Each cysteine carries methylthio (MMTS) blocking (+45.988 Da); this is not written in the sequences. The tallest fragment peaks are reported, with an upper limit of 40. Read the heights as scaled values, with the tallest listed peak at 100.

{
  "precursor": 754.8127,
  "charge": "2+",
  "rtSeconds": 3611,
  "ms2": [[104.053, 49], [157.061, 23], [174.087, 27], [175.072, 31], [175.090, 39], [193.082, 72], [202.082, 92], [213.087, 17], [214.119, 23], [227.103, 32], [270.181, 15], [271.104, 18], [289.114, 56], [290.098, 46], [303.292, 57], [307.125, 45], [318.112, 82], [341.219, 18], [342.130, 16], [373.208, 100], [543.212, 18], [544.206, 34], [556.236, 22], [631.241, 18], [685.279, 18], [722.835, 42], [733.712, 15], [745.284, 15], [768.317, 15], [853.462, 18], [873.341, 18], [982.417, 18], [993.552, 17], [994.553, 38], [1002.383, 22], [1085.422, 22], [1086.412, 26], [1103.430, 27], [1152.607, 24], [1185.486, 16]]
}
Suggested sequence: MADPESNQETVNSS
ID confidence: very high
Precursor error: +0.8 ppm | Matched intensity: 65% | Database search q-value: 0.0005 | From protein: E3 ubiquitin-protein ligase TRIP12 (Trip12, G5E870) | Residues: 356-369 | Neutral mass: 1507.611 Da | Cleavage: one end was not made by the enzyme | Order not fixed by the main ion series: M1-D3, P4-E5
Ion assignments: {"M immonium": 104.053, "internal SN-CO": 174.087, "y2-H2O": 175.072, "a2": 175.090, "y2": 193.082, "internal SN": 202.082, "internal DP": 213.087, "internal VN": 214.119, "internal PE": 227.103, "y3-H2O": 289.114, "y3-NH3": 290.098, "y3": 307.125, "b3": 318.112, "internal DPE": 342.130, "b5": 544.206, "internal PESNQ": 556.236, "b6": 631.241, "internal PESNQE": 685.279, "b7": 745.284, "b8": 873.341, "b9": 1002.383, "b10-H2O": 1085.422, "b10-NH3": 1086.412, "b10": 1103.430}

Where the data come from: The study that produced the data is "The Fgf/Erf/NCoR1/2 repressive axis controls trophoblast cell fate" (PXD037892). Sample species: Mus musculus. Sample details: strain: TSGFP trophoblast stem cell line; material: trophoblast stem cells; genotype: Tbl1x-3xFlag overexpression; treatment: PD0325901; dose: 3 µM; extract: anti-FLAG co-immunoprecipitation of nuclear extract, on-bead digest; method: Q Exactive HF. Proteins were cut into peptides with trypsin. How were the ions fragmented? By HCD.